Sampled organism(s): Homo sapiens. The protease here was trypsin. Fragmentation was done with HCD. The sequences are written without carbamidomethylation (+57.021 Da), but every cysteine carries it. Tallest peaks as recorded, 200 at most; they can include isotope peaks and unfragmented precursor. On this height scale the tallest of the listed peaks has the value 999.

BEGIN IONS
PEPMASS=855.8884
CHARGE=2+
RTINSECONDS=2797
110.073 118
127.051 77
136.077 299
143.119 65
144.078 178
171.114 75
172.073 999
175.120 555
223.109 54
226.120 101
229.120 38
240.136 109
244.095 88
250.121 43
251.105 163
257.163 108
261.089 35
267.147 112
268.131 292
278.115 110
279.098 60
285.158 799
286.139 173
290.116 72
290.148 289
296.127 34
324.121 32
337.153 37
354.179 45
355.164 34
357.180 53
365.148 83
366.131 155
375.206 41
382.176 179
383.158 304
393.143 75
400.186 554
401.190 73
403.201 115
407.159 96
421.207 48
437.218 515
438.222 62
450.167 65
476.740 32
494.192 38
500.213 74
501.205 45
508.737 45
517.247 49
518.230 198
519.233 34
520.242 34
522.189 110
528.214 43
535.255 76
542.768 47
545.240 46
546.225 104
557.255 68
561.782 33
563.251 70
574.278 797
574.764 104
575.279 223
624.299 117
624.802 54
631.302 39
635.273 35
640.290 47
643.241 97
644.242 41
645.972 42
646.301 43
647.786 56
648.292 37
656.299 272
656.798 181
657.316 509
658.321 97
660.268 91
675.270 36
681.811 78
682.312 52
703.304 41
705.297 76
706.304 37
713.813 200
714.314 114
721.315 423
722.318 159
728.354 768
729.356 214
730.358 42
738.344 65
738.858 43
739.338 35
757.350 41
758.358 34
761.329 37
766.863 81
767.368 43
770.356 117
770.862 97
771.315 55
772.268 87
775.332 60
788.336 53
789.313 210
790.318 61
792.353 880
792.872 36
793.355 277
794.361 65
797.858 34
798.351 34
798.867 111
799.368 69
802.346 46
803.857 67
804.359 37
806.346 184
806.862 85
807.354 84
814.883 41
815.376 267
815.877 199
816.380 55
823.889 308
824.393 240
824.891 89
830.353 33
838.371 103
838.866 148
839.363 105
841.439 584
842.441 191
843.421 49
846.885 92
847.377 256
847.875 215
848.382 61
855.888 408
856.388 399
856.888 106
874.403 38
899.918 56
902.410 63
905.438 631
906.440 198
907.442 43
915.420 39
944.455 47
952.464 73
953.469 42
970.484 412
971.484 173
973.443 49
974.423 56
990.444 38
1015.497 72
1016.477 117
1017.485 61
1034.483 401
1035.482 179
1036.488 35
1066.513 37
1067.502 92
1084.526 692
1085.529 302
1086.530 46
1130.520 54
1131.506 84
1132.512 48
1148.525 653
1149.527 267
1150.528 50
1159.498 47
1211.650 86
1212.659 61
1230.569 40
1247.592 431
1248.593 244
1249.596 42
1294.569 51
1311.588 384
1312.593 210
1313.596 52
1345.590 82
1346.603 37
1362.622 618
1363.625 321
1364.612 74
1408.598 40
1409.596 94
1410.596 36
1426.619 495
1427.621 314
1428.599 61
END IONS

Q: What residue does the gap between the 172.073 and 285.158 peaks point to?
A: The observed gap, 113.085, agrees with the residue mass of leucine or isoleucine (L/I), 113.084.

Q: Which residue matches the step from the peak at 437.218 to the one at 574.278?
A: gap=137.060; residue=histidine (H); residue mass=137.059

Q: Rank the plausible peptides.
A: NGLDYNELAM(+15.99)HFDR (0.99)

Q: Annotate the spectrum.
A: 172.073 is b(2), 792.353 is y(6), 285.158 is b(3), 574.278 is y(4), 728.354 is y(6)-CH4SO, 1084.526 is y(9)-CH4SO, 1148.525 is y(9), 905.438 is y(7), 1362.622 is y(11)-CH4SO, 841.439 is y(7)-CH4SO, 175.120 is y(1), 400.186 is b(4), 437.218 is y(3), 657.316 is y(5)-CH4SO, 1426.619 is y(11), 1247.592 is y(10)-CH4SO, 721.315 is y(5), 970.484 is y(8)-CH4SO, 855.888 is precursor^2+, 1034.483 is y(8), 856.388 is precursor^2+ iso1, 1311.588 is y(10), 1363.625 is y(11)-CH4SO iso1, 1427.621 is y(11) iso1, 823.889 is precursor-CH4SO^2+, 383.158 is b(4)-NH3, 1085.529 is y(9)-CH4SO iso1, 136.077 is imm Y, 268.131 is b(3)-NH3, 290.148 is y(2), 793.355 is y(6) iso1, 656.299 is y(10)^2+, 1149.527 is y(9) iso1, 847.377 is precursor-NH3^2+, 1248.593 is y(10)-CH4SO iso1, 824.393 is precursor-CH4SO^2+ iso1, 575.279 is y(4) iso1, 847.875 is precursor-NH3^2+ iso1, 729.356 is y(6)-CH4SO iso1, 1312.593 is y(10) iso1, 789.313 is b(7)-NH3, 713.813 is y(11)^2+, 906.440 is y(7) iso1, 842.441 is y(7)-CH4SO iso1, 806.346 is b(7), 656.798 is y(10)^2+ iso1, 382.176 is b(4)-H2O, 1035.482 is y(8) iso1, 144.078 is a(2), 971.484 is y(8)-CH4SO iso1, 251.105 is internal DY-CO, 722.318 is y(5) iso1, 110.073 is imm H, 624.299 is y(10)-CH4SO^2+, 770.356 is y(12)^2+, 1016.477 is y(8)-H2O, 714.314 is y(11)^2+ iso1, 267.147 is b(3)-H2O, 798.867 is y(13)^2+, 522.189 is internal DYNE, 278.115 is internal YN, 257.163 is a(3), 856.888 is precursor^2+ iso2, 546.225 is b(5)-NH3, 574.764 is y(9)^2+, 658.321 is y(5)-CH4SO iso1, 770.862 is y(12)^2+ iso1, 407.159 is internal YNE, 1409.596 is y(11)-NH3, 846.885 is precursor-H2O^2+, 660.268 is b(6)-NH3, 824.891 is precursor-CH4SO^2+ iso2, 244.095 is internal NE, 1131.506 is y(9)-NH3, 807.354 is b(7) iso1, 766.863 is y(13)-CH4SO^2+, 681.811 is y(11)-CH4SO^2+, 535.255 is a(5), 705.297 is y(11)-NH3^2+, 393.143 is internal DYN, 171.114 is internal GL, 401.190 is b(4) iso1, 563.251 is b(5), 799.368 is y(13)^2+ iso1, 557.255 is y(4)-NH3, 143.119 is internal GL-CO, 794.361 is y(6) iso2, 438.222 is y(3) iso1, 848.382 is precursor-NH3^2+ iso2, 790.318 is b(7)-NH3 iso1, 1017.485 is y(8)-H2O iso1, 279.098 is internal DY, 775.332 is y(6)-NH3, 647.786 is y(10)-NH3^2+, 1130.520 is y(9)-H2O, 624.802 is y(10)-CH4SO^2+ iso1, 357.180 is internal NEL, 1313.596 is y(10) iso2, 682.312 is y(11)-CH4SO^2+ iso1, 1294.569 is y(10)-NH3, 1150.528 is y(9) iso2, 973.443 is b(9)-NH3, 1132.512 is y(9)-NH3 iso1, 542.768 is y(9)-CH4SO^2+, 545.240 is b(5)-H2O, 1086.530 is y(9)-CH4SO iso2, 508.737 is y(8)-H2O^2+, 250.121 is internal YN-CO, 767.368 is y(13)-CH4SO^2+ iso1, 907.442 is y(7) iso2, 730.358 is y(6)-CH4SO iso2, 1249.596 is y(10)-CH4SO iso2, 703.304 is y(5)-H2O, 1408.598 is y(11)-H2O, 229.120 is internal LD, 648.292 is y(10)-NH3^2+ iso1, 1410.596 is y(11)-NH3 iso1, 1036.488 is y(8) iso2, 520.242 is internal YNEL

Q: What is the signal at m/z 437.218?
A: Ion: y(3). m/z: 437.218. Corresponds to the last 3 residues (FDR), charge 1+.

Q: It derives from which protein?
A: TBC1 domain family member 25 (TBC1D25, Q3MII6), residues 636 to 649.

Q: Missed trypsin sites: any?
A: No missed cleavages.

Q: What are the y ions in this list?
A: y1, y2, y3, y4, y5, y6, y7, y8, y9, y10, y11, y12 and y13.